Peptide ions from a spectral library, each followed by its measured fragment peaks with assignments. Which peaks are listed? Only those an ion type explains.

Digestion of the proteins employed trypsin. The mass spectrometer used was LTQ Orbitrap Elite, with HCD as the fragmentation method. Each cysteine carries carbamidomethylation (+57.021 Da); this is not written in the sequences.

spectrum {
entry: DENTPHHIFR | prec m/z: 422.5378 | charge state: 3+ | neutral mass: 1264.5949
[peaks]
572.33 | 100.0 y4
217.08 | 74.5 a2
120.08 | 72.4 imm F
403.72 | 71.3 y6++
355.20 | 69.3 y5++
175.12 | 53.6 y1
806.44 | 46.6 y6
502.76 | 36.2 y8-NH3++
435.27 | 35.2 y3
235.12 | 29.9 int(PH)
286.67 | 29.1 y4++
322.19 | 27.2 y2
709.39 | 26.0 y5
245.07 | 21.3 b2
502.26 | 15.2 y8-H2O++
511.27 | 14.5 y8++
207.12 | 12.9 int(PH-CO)
}
Confidence: 99%

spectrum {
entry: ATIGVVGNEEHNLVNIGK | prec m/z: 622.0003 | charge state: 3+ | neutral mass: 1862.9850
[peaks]
789.91 | 100.0 y15++
187.14 | 76.2 int(TI-CO)
711.87 | 70.6 y13++
662.34 | 52.7 y12++
215.14 | 43.3 int(TI)
204.13 | 29.7 y2
846.46 | 25.1 y16++
431.26 | 19.7 y4
268.16 | 18.9 b3-H2O
173.09 | 18.2 b2
761.40 | 16.6 y14++
145.10 | 16.2 a2
1323.66 | 14.3 y12
129.10 | 12.8 y1-H2O
317.22 | 12.5 y3
343.20 | 12.4 b4
781.41 | 11.6 y15-NH3++
757.46 | 10.4 y7
1023.56 | 8.5 y9
270.18 | 8.0 int(IGV)
424.26 | 7.3 b5-H2O
703.36 | 7.1 y13-NH3++
171.11 | 7.0 int(IG)
}
Confidence: 99%

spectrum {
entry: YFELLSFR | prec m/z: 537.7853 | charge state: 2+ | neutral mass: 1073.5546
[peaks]
764.43 | 100.0 y6
283.14 | 63.9 a2
136.08 | 50.0 imm Y
635.39 | 39.7 y5
911.50 | 30.8 y7
522.30 | 27.5 y4
311.14 | 21.9 b2
120.08 | 21.0 imm F
409.22 | 16.7 y3
440.18 | 9.6 b3
175.12 | 7.6 y1
277.12 | 6.6 int(FE)
746.42 | 6.4 y6-H2O
}
Confidence: 99%

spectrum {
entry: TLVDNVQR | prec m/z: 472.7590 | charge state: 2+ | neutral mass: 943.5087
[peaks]
187.14 | 100.0 a2
730.39 | 76.5 y6
215.14 | 35.3 b2
631.32 | 26.7 y5
516.29 | 16.4 y4
175.12 | 7.2 y1
712.37 | 3.6 y6-H2O
843.46 | 3.4 y7
}
Confidence: 99%

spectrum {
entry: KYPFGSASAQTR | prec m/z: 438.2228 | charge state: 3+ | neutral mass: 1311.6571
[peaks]
562.29 | 100.0 y5
475.26 | 68.8 y4
404.22 | 53.4 y3
633.33 | 33.8 y6
136.08 | 31.8 imm Y
120.08 | 30.2 imm F
175.12 | 24.5 y1
662.33 | 23.8 b6-H2O
276.17 | 21.0 y2
680.34 | 17.7 b6
131.08 | 17.4 int(SA-CO)
302.15 | 15.9 int(PFG)
245.13 | 14.4 int(PF)
281.65 | 12.4 y5++
759.38 | 11.5 y8-H2O
159.08 | 10.6 int(SA)
217.13 | 10.1 int(PF-CO)
387.20 | 9.9 y3-NH3
593.31 | 9.6 b5
158.09 | 9.0 y1-NH3
}
Confidence: 90%

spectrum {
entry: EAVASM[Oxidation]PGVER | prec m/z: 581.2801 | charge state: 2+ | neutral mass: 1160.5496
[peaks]
557.30 | 100.0 y5
862.41 | 58.4 y8
791.37 | 49.6 y7
201.09 | 35.7 b2
798.41 | 28.6 y8-CH4SO
258.15 | 23.8 int(VAS)
727.37 | 21.7 y7-CH4SO
961.47 | 19.3 y9
282.14 | 17.4 b3-H2O
254.15 | 16.3 int(PGV)
704.34 | 16.3 y6
183.08 | 15.5 b2-H2O
300.16 | 13.4 b3
173.09 | 13.4 a2
}
Confidence: 99%